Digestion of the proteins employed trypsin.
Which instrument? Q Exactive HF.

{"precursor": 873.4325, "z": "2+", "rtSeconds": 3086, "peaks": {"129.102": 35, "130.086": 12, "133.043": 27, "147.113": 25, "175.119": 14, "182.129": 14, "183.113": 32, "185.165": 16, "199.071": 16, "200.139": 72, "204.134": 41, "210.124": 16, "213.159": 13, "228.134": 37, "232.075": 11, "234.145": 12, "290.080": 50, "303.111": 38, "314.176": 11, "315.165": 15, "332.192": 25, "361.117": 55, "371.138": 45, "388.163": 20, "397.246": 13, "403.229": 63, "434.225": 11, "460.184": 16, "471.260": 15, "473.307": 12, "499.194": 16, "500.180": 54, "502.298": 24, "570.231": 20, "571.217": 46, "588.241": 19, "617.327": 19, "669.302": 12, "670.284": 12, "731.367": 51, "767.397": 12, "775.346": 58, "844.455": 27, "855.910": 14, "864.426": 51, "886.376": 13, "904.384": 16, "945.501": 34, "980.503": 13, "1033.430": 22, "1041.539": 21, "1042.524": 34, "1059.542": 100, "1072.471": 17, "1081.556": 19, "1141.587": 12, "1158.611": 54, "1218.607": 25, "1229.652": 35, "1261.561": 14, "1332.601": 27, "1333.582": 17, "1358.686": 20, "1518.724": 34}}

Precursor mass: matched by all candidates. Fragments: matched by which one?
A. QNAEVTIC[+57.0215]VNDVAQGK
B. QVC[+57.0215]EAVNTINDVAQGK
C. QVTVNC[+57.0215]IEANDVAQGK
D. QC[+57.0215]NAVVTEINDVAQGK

QVC[+57.0215]EAVNTINDVAQGK, choice B.

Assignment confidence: 0.99
Fragment ions:
y1 +K	147.113
y2 +G	204.134
y3 +Q	332.192
y4 +A	403.229
y5 +V	502.298
y6 +D	617.327
y7 +N	731.367
y8 +I	844.455
y9 +T	945.501
y10 +N	1059.542
y11 +V	1158.611
y12 +A	1229.652
y13 +E	1358.686
y14 +C[+57.0215]	1518.724
b2 +QV	228.134
b3 +C[+57.0215]	388.163
b5 +EA	588.241
y1-H2O	129.102
y1-NH3	130.086
y3-NH3	315.165
y10-H2O	1041.539
y10-NH3	1042.524
y11-NH3	1141.587
b2-H2O	210.124
b3-NH3	371.138
b4-H2O	499.194
b4-NH3	500.180
b5-H2O	570.231
b5-NH3	571.217
b6-H2O	669.302
b6-NH3	670.284
a2	200.139
prec-H2O 2+	864.426
int C[+57.0215]E	290.080
int C[+57.0215]EA	361.117
int VC[+57.0215]EA	460.184
immonium C(cam)	133.043
Looks chimeric with: LVTTLHTATGYDLNVK, charge 2, m/z 873.48; its peaks: b2 213.159, y4 473.307, y9 980.503, y10 1081.556, y11 1218.607